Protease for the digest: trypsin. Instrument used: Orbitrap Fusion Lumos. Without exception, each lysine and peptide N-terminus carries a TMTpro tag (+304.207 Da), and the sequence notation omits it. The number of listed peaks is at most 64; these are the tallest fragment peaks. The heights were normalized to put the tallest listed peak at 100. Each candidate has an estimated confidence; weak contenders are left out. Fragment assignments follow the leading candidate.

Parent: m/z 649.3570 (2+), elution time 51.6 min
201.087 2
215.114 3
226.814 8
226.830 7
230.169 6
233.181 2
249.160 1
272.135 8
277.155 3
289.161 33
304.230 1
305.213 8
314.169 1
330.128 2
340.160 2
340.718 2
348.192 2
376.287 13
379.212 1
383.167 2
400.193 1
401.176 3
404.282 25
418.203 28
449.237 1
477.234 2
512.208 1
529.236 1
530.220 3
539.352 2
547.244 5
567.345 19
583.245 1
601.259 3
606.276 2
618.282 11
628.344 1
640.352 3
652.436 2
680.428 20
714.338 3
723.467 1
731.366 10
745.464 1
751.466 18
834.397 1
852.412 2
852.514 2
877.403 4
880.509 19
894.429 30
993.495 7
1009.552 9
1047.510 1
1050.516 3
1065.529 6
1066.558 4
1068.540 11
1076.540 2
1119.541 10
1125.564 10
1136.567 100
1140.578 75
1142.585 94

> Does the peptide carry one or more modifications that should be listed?
The answer is no.

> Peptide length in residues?
A total of 9 residues.

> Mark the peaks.
289.161 = y3 +GGR; 418.203 = y4 +E; 547.244 = y5 +E; 618.282 = y6 +A; 731.366 = y7 +L; 894.429 = y8 +Y; 404.282 = b1 +V; 567.345 = b2 +Y; 680.428 = b3 +L; 751.466 = b4 +A; 880.509 = b5 +E; 1009.552 = b6 +E; 215.114 = y2-NH3; 272.135 = y3-NH3; 400.193 = y4-H2O; 401.176 = y4-NH3; 529.236 = y5-H2O; 530.220 = y5-NH3; 601.259 = y6-NH3; 714.338 = y7-NH3; 877.403 = y8-NH3; 376.287 = a1; 539.352 = a2; 652.436 = a3; 723.467 = a4; 852.514 = a5; 640.352 = prec-H2O++; 201.087 = internal-AE; 249.160 = internal-YL-CO; 277.155 = internal-YL; 314.169 = internal-LAE; 330.128 = internal-AEE; 348.192 = internal-YLA; 477.234 = internal-YLAE; 305.213 = intact tag

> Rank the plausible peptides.
VYLAEEGGR (0.99)

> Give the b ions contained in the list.
b1, b2, b3, b4, b5 and b6.

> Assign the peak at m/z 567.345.
The signal at m/z 567.345 corresponds to b2, namely the first 2 residues (VY), charge 1+.